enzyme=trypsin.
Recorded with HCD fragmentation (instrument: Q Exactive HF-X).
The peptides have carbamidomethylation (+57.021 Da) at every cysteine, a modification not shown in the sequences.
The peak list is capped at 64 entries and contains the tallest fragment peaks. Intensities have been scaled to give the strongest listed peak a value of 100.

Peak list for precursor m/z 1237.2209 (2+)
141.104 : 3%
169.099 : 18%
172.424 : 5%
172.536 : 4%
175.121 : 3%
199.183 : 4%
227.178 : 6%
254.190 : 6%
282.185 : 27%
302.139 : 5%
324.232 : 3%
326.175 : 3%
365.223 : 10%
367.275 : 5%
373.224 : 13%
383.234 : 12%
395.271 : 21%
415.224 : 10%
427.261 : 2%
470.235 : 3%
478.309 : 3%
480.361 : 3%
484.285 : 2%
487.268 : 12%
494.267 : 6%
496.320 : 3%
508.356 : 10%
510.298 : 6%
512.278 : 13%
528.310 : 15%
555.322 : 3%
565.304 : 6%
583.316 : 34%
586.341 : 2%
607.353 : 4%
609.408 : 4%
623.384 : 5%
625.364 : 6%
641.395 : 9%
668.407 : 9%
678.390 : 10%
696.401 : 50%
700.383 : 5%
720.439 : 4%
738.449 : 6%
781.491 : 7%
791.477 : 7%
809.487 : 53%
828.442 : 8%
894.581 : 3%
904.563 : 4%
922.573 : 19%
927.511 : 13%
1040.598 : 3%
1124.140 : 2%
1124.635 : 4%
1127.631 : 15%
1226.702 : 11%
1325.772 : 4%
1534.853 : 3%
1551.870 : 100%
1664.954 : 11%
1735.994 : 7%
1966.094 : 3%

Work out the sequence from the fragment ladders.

Precursor: m/z 1237.2209; charge: 2+; neutral mass: 2472.427 Da.

y ladder (C-terminus first), start = water + proton (19.018):
y1 175.121: +156.103 = R
y3 373.224: +198.103 = maybe P + T; order not shown
y4 487.268: +114.044 = N
y5 586.341: +99.073 = V
y6 700.383: +114.042 = N
y7 828.442: +128.059 = Q
y8 927.511: +99.069 = V
y9 1040.598: +113.087 = L/I
y10 1127.631: +87.033 = S
y11 1226.702: +99.071 = V
y12 1325.772: +99.070 = V
y14 1551.870: +226.098 = maybe E + P; order not shown
y15 1664.954: +113.084 = L/I
y16 1735.994: +71.040 = A
y18 1966.094: +230.100 = maybe E + T, or M + V; order not shown
MH+ minus the last y ion: 507.34 = residues left unassigned

Take a proton (1.007) as the start and read the b series from the N-terminus:
b2 227.178: +226.171 = maybe L/I + L/I
b3 324.232: +97.054 = P
b4 395.271: +71.039 = A
b5 508.356: +113.085 = L/I
b6 609.408: +101.052 = T
b7 738.449: +129.041 = E
b8 809.487: +71.038 = A
b9 922.573: +113.086 = L/I

Reading, N- to C-terminus: {226.171}PALTEAL{226.098}VVSLVQNVN{198.103}R (unresolved stretches are given as masses). Any L could be I.

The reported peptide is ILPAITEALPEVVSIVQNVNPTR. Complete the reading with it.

The gap of 226.171 is IL, calculated 226.168.
The gap of 226.098 is PE, calculated 226.095.
The gap of 198.103 is PT, calculated 198.100.
Peptide mass: 2472.395 Da (calculated).

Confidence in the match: 99%
Explained peaks: 175.121: y1, 373.224: y3, 487.268: y4, 586.341: y5, 700.383: y6, 828.442: y7, 927.511: y8, 1040.598: y9, 1127.631: y10, 1226.702: y11, 1325.772: y12, 1551.870: y14, 1664.954: y15, 1735.994: y16, 1966.094: y18, 1124.140: y21^2, 227.178: b2, 324.232: b3, 395.271: b4, 508.356: b5, 609.408: b6, 738.449: b7, 809.487: b8, 922.573: b9, 1534.853: y14-NH3, 720.439: b7-H2O, 791.477: b8-H2O, 904.563: b9-H2O, 199.183: a2, 367.275: a4, 480.361: a5, 781.491: a8, 894.581: a9, 141.104: internal PA-CO, 169.099: internal PA, 282.185: internal LPA, 302.139: internal TEA, 326.175: internal PEV, 383.234: internal PAIT, 415.224: internal AITE, 512.278: internal PAITE, 583.316: internal PAITEA, 625.364: internal PEVVSI, 1124.635: y21^2+i